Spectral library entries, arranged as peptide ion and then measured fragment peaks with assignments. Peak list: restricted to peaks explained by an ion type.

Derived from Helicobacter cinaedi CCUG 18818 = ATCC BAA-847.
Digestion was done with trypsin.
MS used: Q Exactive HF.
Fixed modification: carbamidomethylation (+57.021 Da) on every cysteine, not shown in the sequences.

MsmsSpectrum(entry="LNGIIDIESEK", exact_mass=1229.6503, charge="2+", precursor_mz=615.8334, mzs=np.array([102.056,129.102,130.087,143.118,147.113,171.113,172.071,200.140,201.124,211.108,215.139,217.082,228.134,229.118,243.134,267.146,268.129,276.157,285.155,342.203,358.161,363.186,381.216,399.224,474.218,492.231,605.315,720.341,833.424,946.504,1003.533,1117.582]), intensities=np.array([8,81,22,25,42,10,15,14,13,22,11,10,42,14,8,16,9,10,65,10,10,41,9,10,14,27,39,55,100,11,41,15]), label=["imm(E)","y1-H2O","y1-NH3","int(GI-CO)","y1","int(GI)","int(NG)","a2","int(ID-CO)","b2-NH3","int(IE-CO)","int(ES)","b2","int(ID)","int(IE)","b3-H2O","b3-NH3","y2","b3","int(IID)","int(DIE)","y3","b4-NH3","int(GIID)","y4-H2O","y4","y5","y6","y7","y8","y9","y10"])
Chance of being right: 0.99

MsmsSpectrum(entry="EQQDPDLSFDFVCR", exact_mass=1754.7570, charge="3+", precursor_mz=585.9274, mzs=np.array([120.081,133.043,175.119,201.123,207.113,213.087,235.107,240.097,244.093,258.109,263.105,318.124,326.173,328.115,335.149,350.136,368.155,417.191,434.219,456.173,483.183,501.191,564.255,581.286,695.265,696.314,713.274,826.351,843.382,930.414]), intensities=np.array([100,5,20,9,23,24,14,25,16,6,13,14,10,7,19,6,13,4,26,5,25,8,4,68,5,69,7,9,36,33]), label=["imm(F)","imm(C(cam))","y1","int(LS)","int(SF-CO)","int(DP)","int(SF)","b2-H2O","int(QD)","b2","int(FD)","y2-NH3","int(PDL)","int(DPD)","y2","int(SFD)","b3-H2O","y3-NH3","y3","int(QDPD)","b4-H2O","b4","y4-NH3","y4","b6-H2O","y5","b6","b7","y6","y7"])
Chance of being right: 0.99

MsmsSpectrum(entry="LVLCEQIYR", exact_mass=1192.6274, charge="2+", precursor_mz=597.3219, mzs=np.array([136.075,175.119,185.165,213.159,338.182,451.264,708.366,868.397,981.482,1080.552]), intensities=np.array([15,23,66,33,9,7,33,62,100,13]), label=["imm(Y)","y1","a2","b2","y2","y3","y5","y6","y7","y8"])
Chance of being right: 0.99

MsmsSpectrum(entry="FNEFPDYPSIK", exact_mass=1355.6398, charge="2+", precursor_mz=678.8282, mzs=np.array([102.055,120.081,129.102,130.086,147.113,167.082,185.092,213.087,216.098,226.083,234.123,244.092,245.092,249.123,260.196,262.118,277.118,280.165,298.176,329.219,330.146,347.230,348.155,363.165,373.151,374.135,376.149,391.161,410.215,426.271,444.282,473.203,521.202,523.217,560.237,589.335,607.345,673.319,722.373,801.411,819.424,948.484,966.492,1077.520,1095.538,1209.582]), intensities=np.array([3,100,4,2,6,3,6,12,4,7,7,16,31,4,8,73,2,7,6,3,3,6,5,5,8,24,16,44,9,7,76,4,4,3,6,7,53,4,9,4,90,2,21,4,9,2]), label=["imm(E)","imm(F)","y1-H2O","y1-NH3","y1","int(PS-H2O)","int(PS)","int(PD)","int(NE-CO)","int(NE-H2O)","a2","int(NE)","b2-NH3","int(EF-CO)","y2","b2","int(EF)","int(PSI-H2O)","int(PSI)","y3-H2O","int(YPS-H2O)","y3","int(YPS)","a3","b3-H2O","b3-NH3","int(PDY)","b3","y7++","y4-H2O","y4","int(PDYP)","b4-NH3","int(FPDY)","int(PDYPS)","y5-H2O","y5","int(PDYPSI)","y6","y7-H2O","y7","y8-H2O","y8","y9-H2O","y9","y10"])
Chance of being right: 0.99

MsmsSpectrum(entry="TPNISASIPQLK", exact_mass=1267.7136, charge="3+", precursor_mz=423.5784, mzs=np.array([129.102,130.086,147.113,171.113,198.125,199.108,212.103,226.118,243.158,260.197,285.155,313.151,325.186,339.203,370.246,371.229,388.255,409.212,426.234,485.309,513.266,566.297,653.325,671.337]), intensities=np.array([25,8,15,5,10,14,16,59,23,23,3,9,12,18,8,12,6,2,15,100,8,6,15,7]), label=["y1-H2O","y1-NH3","y1","a2","int(PQ-CO)","b2","int(PN)","int(PQ)","y4++","y2","a3","b3","int(PNI)","int(IPQ)","y3-H2O","y3-NH3","y3","b4-NH3","b4","y4","b5","b6-H2O","b7-H2O","b7"])
Chance of being right: 0.99